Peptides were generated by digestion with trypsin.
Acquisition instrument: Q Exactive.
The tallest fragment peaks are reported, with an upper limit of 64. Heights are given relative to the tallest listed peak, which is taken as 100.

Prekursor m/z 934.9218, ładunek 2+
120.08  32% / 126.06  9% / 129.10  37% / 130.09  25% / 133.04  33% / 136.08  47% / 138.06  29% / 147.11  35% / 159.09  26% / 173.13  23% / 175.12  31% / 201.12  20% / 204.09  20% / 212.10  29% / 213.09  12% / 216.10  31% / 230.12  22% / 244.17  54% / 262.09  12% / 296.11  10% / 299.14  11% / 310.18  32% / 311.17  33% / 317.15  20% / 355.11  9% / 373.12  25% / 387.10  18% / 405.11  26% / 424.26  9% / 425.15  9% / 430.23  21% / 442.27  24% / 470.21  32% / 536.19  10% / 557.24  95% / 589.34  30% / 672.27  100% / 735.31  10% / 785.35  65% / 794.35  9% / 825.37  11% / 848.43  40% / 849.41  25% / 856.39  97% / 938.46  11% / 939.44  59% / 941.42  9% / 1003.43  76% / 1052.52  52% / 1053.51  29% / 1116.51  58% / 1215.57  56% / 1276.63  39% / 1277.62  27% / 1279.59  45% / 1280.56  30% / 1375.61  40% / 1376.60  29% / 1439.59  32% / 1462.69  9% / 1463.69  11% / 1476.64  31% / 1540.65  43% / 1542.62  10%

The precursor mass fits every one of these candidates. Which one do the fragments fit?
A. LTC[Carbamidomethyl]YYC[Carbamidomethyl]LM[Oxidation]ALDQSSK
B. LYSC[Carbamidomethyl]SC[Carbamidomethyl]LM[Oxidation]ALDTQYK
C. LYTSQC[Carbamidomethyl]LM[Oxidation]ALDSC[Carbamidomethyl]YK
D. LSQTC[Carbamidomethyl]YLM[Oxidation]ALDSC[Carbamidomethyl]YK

Which one? D, LSQTC[Carbamidomethyl]YLM[Oxidation]ALDSC[Carbamidomethyl]YK.

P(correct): 99%
Identified fragments: y1 (147.11), y2 (310.18), y3 (470.21), y4 (557.24), y5 (672.27), y6 (785.35), y7 (856.39), y8 (1003.43), y9 (1116.51), y10 (1279.59), y11 (1439.59), y12 (1540.65), b2 (201.12), b4 (430.23), y1-H2O (129.10), y1-NH3 (130.09), y10-CH4SO (1215.57), y11-CH4SO (1375.61), b3-H2O (311.17), b6-H2O (735.31), b13-NH3 (1542.62), a2 (173.13), internal-QT-H2O (212.10), internal-SQ (216.10), internal-QT (230.12), internal-TC[Carbamidomethyl] (262.09), internal-SQT-H2O (299.14), internal-SQT (317.15), internal-TC[Carbamidomethyl]Y (425.15), C(cam) immonium (133.04), Y immonium (136.08)